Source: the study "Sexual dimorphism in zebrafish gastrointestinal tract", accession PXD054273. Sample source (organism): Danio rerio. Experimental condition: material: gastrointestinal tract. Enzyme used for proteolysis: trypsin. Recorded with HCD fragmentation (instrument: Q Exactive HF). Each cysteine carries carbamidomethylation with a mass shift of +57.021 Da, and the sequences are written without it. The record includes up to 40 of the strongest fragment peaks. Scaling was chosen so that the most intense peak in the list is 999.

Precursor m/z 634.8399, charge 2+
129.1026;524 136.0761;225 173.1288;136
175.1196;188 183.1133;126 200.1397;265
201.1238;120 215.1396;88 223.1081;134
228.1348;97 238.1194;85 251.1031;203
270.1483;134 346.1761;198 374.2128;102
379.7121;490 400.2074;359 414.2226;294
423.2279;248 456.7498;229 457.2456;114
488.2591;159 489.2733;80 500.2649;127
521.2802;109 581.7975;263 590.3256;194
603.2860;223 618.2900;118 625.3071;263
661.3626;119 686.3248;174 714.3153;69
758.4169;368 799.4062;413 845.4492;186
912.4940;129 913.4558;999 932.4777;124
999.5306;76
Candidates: {"NLKPFIEHDR": "fairly confident, 90%"}
Modified residues: none; Monoisotopic mass: 1267.6673 Da; Cleavages seen: 3 of 9; Precursor neutral mass: 1267.665 Da; Residues whose order the peaks leave open: N1-L2, P4-D9
Marked peaks: y7 (913.4558); a2 (200.1397); y1 (175.1196); y8(2+) (521.2802); b2 (228.1348)